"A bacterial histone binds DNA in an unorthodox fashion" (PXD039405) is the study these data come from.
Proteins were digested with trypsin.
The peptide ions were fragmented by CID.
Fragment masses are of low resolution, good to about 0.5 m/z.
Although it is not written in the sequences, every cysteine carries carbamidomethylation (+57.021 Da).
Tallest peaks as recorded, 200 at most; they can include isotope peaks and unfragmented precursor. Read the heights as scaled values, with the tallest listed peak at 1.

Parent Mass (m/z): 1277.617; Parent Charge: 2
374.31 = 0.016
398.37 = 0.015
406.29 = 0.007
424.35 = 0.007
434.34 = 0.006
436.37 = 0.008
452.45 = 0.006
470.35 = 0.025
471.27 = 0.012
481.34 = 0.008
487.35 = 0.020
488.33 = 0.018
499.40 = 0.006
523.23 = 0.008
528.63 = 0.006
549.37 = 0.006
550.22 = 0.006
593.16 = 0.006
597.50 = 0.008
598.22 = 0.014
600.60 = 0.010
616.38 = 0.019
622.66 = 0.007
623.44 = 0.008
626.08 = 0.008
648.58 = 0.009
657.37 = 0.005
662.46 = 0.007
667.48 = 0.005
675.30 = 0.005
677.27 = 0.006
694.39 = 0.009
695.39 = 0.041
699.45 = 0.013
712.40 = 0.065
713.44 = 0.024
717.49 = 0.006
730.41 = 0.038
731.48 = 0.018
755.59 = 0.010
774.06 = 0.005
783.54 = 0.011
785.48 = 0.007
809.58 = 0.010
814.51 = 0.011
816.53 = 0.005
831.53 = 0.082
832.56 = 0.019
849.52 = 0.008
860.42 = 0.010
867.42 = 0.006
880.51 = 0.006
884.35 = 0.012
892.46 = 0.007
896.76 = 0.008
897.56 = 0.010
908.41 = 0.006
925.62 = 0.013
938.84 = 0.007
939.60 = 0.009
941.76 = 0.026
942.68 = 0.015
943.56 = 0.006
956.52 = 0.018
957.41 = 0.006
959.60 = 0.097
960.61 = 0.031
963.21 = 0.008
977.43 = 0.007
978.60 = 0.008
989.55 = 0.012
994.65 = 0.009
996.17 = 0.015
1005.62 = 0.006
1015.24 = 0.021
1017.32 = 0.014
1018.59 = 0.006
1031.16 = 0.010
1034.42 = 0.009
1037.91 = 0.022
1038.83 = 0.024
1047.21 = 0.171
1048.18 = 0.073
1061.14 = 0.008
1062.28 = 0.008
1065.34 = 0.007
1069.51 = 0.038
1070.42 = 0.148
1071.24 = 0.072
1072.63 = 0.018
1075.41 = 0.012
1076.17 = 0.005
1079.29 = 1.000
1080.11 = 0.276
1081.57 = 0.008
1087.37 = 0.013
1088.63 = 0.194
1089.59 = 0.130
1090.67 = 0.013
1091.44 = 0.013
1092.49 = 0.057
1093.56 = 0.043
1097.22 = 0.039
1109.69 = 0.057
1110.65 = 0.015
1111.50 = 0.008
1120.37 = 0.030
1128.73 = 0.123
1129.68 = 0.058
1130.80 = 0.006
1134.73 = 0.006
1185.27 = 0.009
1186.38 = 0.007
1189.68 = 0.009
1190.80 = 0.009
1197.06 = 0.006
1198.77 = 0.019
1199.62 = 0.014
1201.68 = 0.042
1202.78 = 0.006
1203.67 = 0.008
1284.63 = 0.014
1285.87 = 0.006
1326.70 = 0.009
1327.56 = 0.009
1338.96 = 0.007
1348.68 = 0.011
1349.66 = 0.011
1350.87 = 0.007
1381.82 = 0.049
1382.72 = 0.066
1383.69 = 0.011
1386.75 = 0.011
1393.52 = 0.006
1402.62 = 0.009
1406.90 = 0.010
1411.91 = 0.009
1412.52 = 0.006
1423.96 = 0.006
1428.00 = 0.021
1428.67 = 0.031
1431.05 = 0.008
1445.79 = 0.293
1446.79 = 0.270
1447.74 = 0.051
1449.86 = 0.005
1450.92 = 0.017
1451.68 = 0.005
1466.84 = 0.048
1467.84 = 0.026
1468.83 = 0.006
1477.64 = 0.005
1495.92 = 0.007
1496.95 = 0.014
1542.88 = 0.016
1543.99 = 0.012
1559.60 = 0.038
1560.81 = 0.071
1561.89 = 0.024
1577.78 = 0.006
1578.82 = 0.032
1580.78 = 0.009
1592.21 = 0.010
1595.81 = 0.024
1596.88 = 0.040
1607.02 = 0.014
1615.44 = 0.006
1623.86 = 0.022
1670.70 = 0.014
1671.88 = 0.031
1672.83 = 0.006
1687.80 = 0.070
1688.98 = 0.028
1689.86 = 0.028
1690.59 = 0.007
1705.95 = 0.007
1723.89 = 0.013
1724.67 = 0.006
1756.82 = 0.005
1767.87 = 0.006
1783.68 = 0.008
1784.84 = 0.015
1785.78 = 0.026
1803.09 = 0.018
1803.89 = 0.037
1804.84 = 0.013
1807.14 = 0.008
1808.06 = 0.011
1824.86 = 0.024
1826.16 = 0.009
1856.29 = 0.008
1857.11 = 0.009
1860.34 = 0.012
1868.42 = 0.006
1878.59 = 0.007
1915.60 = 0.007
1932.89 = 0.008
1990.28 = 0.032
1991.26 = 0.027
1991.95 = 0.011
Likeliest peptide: ANLVPAGEDQNPM[Oxidation]IEQTNEIAQR
Reliability: 99%
Other contenders: n/a
Modifications: oxidation on M13; Calculated mass: 2553.2129 Da; Matched intensity: 50%; Bond coverage: 9 of 22; Protein's organism: Bdellovibrio bacteriovorus; Measured neutral mass: 2553.219 Da
Annotation: y4-NH3 (470.35) | y6-H2O (712.40) | y6 (730.41) | y6 13C (731.48) | y7 (831.53) | y7 13C (832.56) | y8 (959.60) | y8 13C (960.61) | y19²⁺ (1079.29) | y9 (1088.63) | y9 13C (1089.59) | b11-NH3 (1092.49) | b11-NH3 13C (1093.56) | b11 (1109.69) | b11 13C (1110.65) | y20²⁺ (1128.73) | y10 (1201.68) | y10 13C (1202.78) | y12-NH3 (1428.67) | y12 (1445.79) | y12 13C (1446.79) | b14 (1466.84) | b14 13C (1467.84) | b15-NH3 (1578.82) | b15 (1595.81) | y14 (1687.80) | y14 13C (1688.98) | b17 (1824.86)